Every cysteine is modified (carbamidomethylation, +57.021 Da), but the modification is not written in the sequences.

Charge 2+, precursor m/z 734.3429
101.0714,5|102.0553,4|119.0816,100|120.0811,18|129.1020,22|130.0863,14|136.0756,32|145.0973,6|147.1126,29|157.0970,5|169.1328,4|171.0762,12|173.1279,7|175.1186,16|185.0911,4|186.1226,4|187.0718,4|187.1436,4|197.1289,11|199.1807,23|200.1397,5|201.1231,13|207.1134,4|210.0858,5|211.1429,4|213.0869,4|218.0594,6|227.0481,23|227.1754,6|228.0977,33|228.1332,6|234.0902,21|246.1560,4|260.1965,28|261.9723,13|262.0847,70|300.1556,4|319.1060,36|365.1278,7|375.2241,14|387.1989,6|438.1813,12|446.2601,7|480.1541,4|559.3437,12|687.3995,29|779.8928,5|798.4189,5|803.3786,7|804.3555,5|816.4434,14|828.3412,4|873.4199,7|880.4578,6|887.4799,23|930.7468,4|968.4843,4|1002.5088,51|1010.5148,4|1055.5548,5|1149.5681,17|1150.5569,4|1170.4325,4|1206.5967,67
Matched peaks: 102.06 = immonium E; 120.08 = immonium F; 129.10 = y1-18; 130.09 = y1-17; 147.11 = y1; 187.07 = internal-DA; 218.06 = internal-CG; 234.09 = a2; 260.20 = y2; 262.08 = b2; 300.16 = internal-LAD; 319.11 = b3; 365.13 = internal-CGF; 375.22 = y3; 446.26 = y4; 480.15 = internal-CGFD; 559.34 = y5; 687.40 = y7; 816.44 = y8; 887.48 = y9; 1002.51 = y10; 1149.57 = y11; 1206.60 = y12
First choice: TCGFDAEGALADLK (firm)
Mods: only the fixed ones
Molecular formula: C62H98N16O23S
Precursor error: +0.1 ppm
Share of listed intensity explained: 54%
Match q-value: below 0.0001
From protein: Aspartate aminotransferase, mitochondrial (TRIADDRAFT_63196, B3RIR4)
Location: 163-176
Order taken from the database: T1-C2, G8-A9

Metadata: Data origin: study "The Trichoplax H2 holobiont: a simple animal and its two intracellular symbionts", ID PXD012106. The origin of the sample is Trichoplax sp. H2. Sample conditions: material: whole animals. Protease: trypsin. Note that the data were acquired on Q Exactive with HCD fragmentation.